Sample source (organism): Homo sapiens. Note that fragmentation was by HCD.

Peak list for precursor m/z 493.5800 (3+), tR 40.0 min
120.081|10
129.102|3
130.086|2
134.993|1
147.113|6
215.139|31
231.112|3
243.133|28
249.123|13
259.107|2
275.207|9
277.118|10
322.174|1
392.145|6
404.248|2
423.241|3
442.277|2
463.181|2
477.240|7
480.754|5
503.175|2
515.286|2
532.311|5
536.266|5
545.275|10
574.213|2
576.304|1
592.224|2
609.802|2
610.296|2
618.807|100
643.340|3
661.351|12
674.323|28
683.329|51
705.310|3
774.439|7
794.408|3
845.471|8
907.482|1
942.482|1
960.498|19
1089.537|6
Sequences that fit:
- IEFEDALEQEKK	90%
Modifications: none
Molecular formula: C65H103N15O24
Precursor error: -8.0 ppm
Share of listed intensity explained: 94%
Bond coverage: 11 of 11
Stretches of unproven order: none
Annotated peaks: 120.081 -> immonium F, 129.102 -> y_1-H2O, 130.086 -> y_1-NH3, 147.113 -> y_1, 215.139 -> a_2, 243.133 -> b_2, 249.123 -> int EF-CO, 259.107 -> int EF-H2O, 275.207 -> y_2, 277.118 -> int EF, 322.174 -> y_5-H2O^2+, 392.145 -> int FED, 404.248 -> y_3, 423.241 -> y_7^2+, 463.181 -> int FEDA, 480.754 -> y_8^2+, 515.286 -> y_4-NH3, 532.311 -> y_4, 536.266 -> y_9-H2O^2+, 545.275 -> y_9^2+, 609.802 -> y_10-H2O^2+, 610.296 -> y_10-NH3^2+, 618.807 -> y_10^2+, 643.340 -> y_5-H2O, 661.351 -> y_5, 674.323 -> y_11-H2O^2+, 683.329 -> y_11^2+, 705.310 -> b_6, 774.439 -> y_6, 845.471 -> y_7, 942.482 -> y_8-H2O, 960.498 -> y_8, 1089.537 -> y_9